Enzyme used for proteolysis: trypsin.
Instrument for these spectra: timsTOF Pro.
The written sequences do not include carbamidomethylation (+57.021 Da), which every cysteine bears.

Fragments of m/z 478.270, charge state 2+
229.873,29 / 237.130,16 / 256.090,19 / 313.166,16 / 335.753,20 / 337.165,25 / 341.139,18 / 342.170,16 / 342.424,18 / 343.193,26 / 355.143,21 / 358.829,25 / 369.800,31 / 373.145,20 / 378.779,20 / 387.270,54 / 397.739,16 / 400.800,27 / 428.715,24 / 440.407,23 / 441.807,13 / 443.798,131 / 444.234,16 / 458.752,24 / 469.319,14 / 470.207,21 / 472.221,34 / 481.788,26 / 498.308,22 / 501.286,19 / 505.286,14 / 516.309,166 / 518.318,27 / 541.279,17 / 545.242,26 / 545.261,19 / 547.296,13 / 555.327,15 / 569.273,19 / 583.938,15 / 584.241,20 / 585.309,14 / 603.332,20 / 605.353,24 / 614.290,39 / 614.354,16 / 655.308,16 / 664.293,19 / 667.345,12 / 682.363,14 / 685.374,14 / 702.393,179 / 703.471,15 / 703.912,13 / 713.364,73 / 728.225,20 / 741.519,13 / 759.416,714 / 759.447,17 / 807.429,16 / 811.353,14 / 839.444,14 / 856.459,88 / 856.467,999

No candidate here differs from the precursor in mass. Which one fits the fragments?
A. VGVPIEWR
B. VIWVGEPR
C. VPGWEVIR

C
How many b and y ions does each candidate match? 2 for A, 3 for B and 6 for C.

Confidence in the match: very high, 99%
Explained peaks: y3 +VIR = 387.270 | y4 +E = 516.309 | y5 +W = 702.393 | y6 +G = 759.416 | y7 +P = 856.467 | b5 = 569.273 | y4-H2O = 498.308 | y5-NH3 = 685.374 | y7-NH3 = 839.444 | a5 = 541.279 | PGWE internal = 470.207 | GWEV internal = 472.221